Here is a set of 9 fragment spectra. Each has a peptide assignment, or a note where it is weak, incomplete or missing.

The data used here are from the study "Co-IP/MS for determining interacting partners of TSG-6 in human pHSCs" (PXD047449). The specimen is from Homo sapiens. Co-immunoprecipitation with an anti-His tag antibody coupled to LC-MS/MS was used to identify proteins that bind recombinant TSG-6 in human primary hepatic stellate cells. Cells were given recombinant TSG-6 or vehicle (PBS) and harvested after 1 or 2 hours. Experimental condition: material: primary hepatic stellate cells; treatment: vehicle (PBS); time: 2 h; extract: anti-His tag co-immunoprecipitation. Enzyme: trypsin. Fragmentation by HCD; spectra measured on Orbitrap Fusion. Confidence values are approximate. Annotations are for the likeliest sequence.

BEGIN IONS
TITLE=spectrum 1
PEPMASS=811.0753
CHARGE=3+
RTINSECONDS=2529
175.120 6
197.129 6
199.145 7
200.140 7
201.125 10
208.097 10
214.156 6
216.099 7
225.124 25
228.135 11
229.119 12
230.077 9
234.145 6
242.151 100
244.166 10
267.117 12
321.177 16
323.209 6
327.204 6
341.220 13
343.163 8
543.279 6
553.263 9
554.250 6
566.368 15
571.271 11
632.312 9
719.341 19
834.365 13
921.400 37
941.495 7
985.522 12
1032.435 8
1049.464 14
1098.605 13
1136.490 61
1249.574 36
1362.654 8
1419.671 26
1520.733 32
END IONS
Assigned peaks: no assignments
ID: no reliable match

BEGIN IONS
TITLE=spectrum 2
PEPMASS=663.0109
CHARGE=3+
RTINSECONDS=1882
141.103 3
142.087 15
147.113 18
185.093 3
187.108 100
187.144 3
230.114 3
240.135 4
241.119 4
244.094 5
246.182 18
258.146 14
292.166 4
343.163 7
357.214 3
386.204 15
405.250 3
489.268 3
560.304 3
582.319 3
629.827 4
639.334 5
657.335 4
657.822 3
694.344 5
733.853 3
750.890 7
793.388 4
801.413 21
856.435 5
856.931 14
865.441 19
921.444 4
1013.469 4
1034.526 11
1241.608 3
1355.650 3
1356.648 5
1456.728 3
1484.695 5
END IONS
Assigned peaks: 147.113 y1; 246.182 y2; 489.268 y4; 560.304 y5; 629.827 y11^2; 694.344 y12^2; 750.890 y13^2; 801.413 y14^2; 865.441 y15^2; 639.334 y16^3; 258.146 b2; 386.204 b3; 657.822 b11^2; 357.214 y3-H2O; 1241.608 y11-NH3; 856.435 y15-H2O^2; 856.931 y15-NH3^2; 240.135 b2-H2O; 241.119 b2-NH3; 185.093 b3-NH3^2; 657.335 precursor-NH3^3; 230.114 internal QT; 244.094 internal EN; 343.163 internal NEV
ID: AK[+58.0055]QTLENERGELANEVK, more likely than not, 70%

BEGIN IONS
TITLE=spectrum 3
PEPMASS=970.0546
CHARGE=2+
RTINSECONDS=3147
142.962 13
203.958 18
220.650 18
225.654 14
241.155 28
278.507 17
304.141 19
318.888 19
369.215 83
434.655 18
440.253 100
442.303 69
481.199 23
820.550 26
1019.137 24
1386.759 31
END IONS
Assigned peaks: 442.303 y4; 1386.759 y13; 241.155 b2; 369.215 b3; 440.253 b4
ID: [+27.9949]-VLQALGSEPIQYAVPVVK, about even, 40%

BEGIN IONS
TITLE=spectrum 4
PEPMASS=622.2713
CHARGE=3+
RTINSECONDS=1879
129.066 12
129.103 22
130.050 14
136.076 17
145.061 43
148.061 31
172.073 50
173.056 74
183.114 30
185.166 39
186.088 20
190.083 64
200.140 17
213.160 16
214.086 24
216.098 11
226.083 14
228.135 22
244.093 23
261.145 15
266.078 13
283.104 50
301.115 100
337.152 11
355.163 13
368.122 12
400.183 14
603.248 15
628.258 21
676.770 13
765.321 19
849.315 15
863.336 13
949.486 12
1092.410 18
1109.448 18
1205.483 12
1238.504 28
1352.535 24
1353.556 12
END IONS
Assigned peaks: 148.061 y1; 261.145 y2; 628.258 y5; 765.321 y6; 1109.448 y9; 1238.504 y10; 1352.535 y11; 676.770 y11^2; 173.056 b2; 301.115 b3; 400.183 b4; 130.050 y1-H2O; 283.104 b3-H2O; 145.061 a2; 185.166 internal VI-CO; 186.088 internal GQ; 200.140 internal QV-CO; 213.160 internal VI; 216.098 internal NE-CO; 226.083 internal NE-H2O; 228.135 internal QV; 244.093 internal NE; 368.122 internal HDD
ID: DGQVINETS[+27.9949]QHHDDLE, about even, 60%; alternatively DGQVINET[+27.9949]SQHHDDLE, less likely, 30%
Protein match: Vimentin (VIM, P08670)

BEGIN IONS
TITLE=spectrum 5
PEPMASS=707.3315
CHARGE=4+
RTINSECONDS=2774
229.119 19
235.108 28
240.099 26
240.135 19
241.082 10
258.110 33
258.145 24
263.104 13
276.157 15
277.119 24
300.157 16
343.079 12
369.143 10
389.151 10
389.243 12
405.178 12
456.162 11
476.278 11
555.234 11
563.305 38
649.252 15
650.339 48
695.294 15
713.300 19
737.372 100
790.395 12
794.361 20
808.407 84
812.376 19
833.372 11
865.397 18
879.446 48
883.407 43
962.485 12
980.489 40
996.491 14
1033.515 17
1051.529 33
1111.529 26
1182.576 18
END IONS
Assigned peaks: 276.157 y2; 389.243 y3; 476.278 y4; 563.305 y5; 650.339 y6; 737.372 y7; 808.407 y8; 879.446 y9; 980.489 y10; 1051.529 y11; 258.145 b2; 962.485 y10-H2O; 1033.515 y11-H2O; 713.300 y14-NH3^2; 240.135 b2-H2O; 790.395 b6-NH3; 229.119 internal LD; 235.108 internal DF-CO; 263.104 internal DF; 277.119 internal FE; 300.157 internal ALD
ID: EKLC[+71.0371]YVALDFEN[+0.9840]EM[+15.9949]ATAASSSSLEK picked at isotope +2, highly likely, 85%
Chemical formula: C120H190N28O46S2
Theoretical neutral mass: 2823.2830 Da

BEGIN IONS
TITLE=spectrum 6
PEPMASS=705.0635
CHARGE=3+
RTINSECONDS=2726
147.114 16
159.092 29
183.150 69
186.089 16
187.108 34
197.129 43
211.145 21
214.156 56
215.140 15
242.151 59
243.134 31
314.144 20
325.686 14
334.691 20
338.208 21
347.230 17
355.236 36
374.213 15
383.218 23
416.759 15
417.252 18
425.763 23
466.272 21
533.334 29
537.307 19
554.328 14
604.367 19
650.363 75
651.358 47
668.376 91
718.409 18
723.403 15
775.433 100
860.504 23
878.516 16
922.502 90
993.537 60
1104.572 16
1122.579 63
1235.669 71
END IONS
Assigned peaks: 147.114 y1; 347.230 y3; 533.334 y4; 604.367 y5; 718.409 y6; 775.433 y7; 922.502 y8; 993.537 y9; 1122.579 y10; 1235.669 y11; 723.403 y13^2; 242.151 b2; 355.236 b3; 554.328 b5; 668.376 b6; 878.516 b8; 1104.572 y10-H2O; 338.208 b3-NH3; 466.272 b4-NH3; 537.307 b5-NH3; 650.363 b6-H2O; 860.504 b8-H2O; 214.156 a2; 183.150 internal PI-CO; 186.089 internal AN; 211.145 internal PI; 215.140 internal LE-CO; 243.134 internal LE; 314.144 internal QAN
ID: QLLQANPILEAFGNAK[+58.0055]TVK, more likely than not, 75%

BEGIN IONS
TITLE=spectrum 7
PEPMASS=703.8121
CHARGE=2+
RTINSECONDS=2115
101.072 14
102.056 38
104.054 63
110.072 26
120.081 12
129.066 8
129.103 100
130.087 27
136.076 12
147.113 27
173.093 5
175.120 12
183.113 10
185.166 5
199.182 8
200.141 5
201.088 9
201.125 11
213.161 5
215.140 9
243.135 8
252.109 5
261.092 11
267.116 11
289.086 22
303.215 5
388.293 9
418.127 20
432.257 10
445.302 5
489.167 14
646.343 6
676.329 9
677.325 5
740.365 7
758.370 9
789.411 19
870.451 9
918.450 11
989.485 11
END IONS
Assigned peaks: 147.113 y1; 303.215 y2; 432.257 y3; 676.329 y5; 789.411 y6; 918.450 y7; 989.485 y8; 289.086 b2; 418.127 b3; 489.167 b4; 129.103 y1-H2O; 130.087 y1-NH3; 261.092 a2; 173.093 internal EA-CO; 201.088 internal EA; 215.140 internal EL-CO; 243.135 internal EL; 102.056 E immonium; 104.054 M immonium
ID: [+27.9949]-EMEAELEDERK, highly likely, 90%
Chemical formula: C56H91N15O25S
Theoretical neutral mass: 1405.6031 Da
Protein match: Myosin-9 (MYH9, P35579)

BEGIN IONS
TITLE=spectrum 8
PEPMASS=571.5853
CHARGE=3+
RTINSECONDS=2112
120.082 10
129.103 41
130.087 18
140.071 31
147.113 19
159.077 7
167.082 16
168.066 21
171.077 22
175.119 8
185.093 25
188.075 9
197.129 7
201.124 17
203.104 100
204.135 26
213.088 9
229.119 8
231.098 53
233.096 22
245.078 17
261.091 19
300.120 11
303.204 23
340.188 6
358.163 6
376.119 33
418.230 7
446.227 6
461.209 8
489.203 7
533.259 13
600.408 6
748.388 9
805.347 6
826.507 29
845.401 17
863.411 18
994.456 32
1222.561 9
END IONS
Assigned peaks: 147.113 y1; 204.135 y2; 303.204 y3; 418.230 y4; 533.259 y5; 748.388 y7; 863.411 y8; 994.456 y9; 1222.561 y11; 231.098 b2; 129.103 y1-H2O; 130.087 y1-NH3; 845.401 y8-H2O; 213.088 b2-H2O; 203.104 a2; 201.124 internal DL-CO; 229.119 internal DL; 233.096 internal EM-CO; 245.078 internal ED; 261.091 internal EM; 358.163 internal EDL; 376.119 internal MED; 489.203 internal MEDL
ID: TEMEDLMS[+27.9949]SKDDVGK, highly likely, 85%
Chemical formula: C68H113N17O30S2
Theoretical neutral mass: 1711.7281 Da
Protein match: Myosin-9 (MYH9, P35579)

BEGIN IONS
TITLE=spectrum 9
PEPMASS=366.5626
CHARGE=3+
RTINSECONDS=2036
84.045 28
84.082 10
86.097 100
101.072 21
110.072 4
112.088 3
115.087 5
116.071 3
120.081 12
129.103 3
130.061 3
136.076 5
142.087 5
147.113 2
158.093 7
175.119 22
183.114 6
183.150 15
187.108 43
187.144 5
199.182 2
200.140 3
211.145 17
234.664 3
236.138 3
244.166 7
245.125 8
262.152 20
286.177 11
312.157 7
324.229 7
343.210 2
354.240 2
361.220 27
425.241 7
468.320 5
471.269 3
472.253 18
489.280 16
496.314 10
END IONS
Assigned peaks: 175.119 y1; 262.152 y2; 361.220 y3; 489.280 y4; 286.177 b2; 496.314 b4; 158.093 y1-NH3; 245.125 y2-NH3; 343.210 y3-H2O; 471.269 y4-H2O; 472.253 y4-NH3; 236.138 y4-H2O^2; 183.114 b3-H2O^2; 468.320 a4; 183.150 internal PL-CO; 187.108 internal VS; 211.145 internal PL; 324.229 internal PLL; 84.045 Q-NH3 immonium; 86.097 L/I immonium; 101.072 Q immonium; 112.088 R-NH3 immonium
ID: VK[+58.0055]PLLQVSR, more likely than not, 70%